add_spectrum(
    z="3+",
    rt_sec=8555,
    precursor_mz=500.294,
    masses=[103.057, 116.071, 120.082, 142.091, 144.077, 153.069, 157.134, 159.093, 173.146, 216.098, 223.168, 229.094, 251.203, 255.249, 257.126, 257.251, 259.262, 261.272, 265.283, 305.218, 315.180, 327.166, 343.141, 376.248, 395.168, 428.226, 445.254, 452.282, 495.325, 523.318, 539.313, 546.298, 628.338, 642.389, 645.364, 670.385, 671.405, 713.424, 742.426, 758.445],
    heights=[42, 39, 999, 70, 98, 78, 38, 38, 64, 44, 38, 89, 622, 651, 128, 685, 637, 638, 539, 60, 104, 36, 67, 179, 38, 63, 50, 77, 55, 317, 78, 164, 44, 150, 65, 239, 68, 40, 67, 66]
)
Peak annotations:
120.082	imm F
376.248	b1+
428.226	y4-NH3+
445.254	y4+
495.325	a2+
523.318	b2+
546.298	y5+
628.338	y6-NH3+
642.389	a3+
645.364	y6+
670.385	b3+
758.445	y7+
Potential peptides: {"(tmtpro)-AFFALVTNGVR": "99%"}
Formula: C64[13C]7H112N16[15N]2O17 | Monoisotopic mass: 1497.8628 Da | Backbone bonds with an ion: 7 of 10 | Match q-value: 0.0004 | Order not shown by the fragments: N8-R11

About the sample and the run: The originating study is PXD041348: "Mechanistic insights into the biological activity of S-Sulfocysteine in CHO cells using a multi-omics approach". The material is from Cricetulus griseus. Sample details: run type: fraction series; strain: CHO-K1 GS; material: cells; extract: tryptic peptides, high pH reversed-phase fraction; fraction: fraction 4. The enzyme used for digestion was trypsin. Instrument: timsTOF Pro.